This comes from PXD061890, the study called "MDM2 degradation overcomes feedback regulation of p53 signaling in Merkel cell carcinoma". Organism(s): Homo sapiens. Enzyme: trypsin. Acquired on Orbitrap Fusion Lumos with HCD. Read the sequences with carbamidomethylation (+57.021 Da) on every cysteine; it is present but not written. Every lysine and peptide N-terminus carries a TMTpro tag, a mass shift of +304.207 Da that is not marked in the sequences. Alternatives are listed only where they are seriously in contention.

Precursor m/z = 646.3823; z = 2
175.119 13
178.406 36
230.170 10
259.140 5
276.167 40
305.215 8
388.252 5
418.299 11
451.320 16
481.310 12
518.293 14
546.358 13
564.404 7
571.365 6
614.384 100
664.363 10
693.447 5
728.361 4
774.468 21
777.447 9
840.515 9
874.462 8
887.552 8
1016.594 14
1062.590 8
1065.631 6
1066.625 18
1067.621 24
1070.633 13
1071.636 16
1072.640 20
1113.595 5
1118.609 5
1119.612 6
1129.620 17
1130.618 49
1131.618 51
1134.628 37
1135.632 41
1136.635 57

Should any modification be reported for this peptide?
The answer is no.

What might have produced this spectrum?
LQVELETR 0.99

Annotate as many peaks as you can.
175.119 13 y(1)
178.406 36 ?
230.170 10 ?
259.140 5 y(2)-17
276.167 40 y(2)
305.215 8 intact tag
388.252 5 ?
418.299 11 b(1)
451.320 16 ?
481.310 12 ?
518.293 14 y(4)
546.358 13 b(2)
564.404 7 ?
571.365 6 ?
614.384 100 ?
664.363 10 ?
693.447 5 ?
728.361 4 ?
774.468 21 b(4)
777.447 9 ?
840.515 9 ?
874.462 8 y(7)
887.552 8 b(5)
1016.594 14 b(6)
1062.590 8 ?
1065.631 6 ?
1066.625 18 ?
1067.621 24 ?
1070.633 13 ?
1071.636 16 ?
1072.640 20 ?
1113.595 5 ?
1118.609 5 ?
1119.612 6 ?
1129.620 17 ?
1130.618 49 ?
1131.618 51 ?
1134.628 37 ?
1135.632 41 ?
1136.635 57 ?

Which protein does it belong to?
Ankyrin repeat domain-containing protein 24 (ANKRD24, Q8TF21), residues 721 to 728.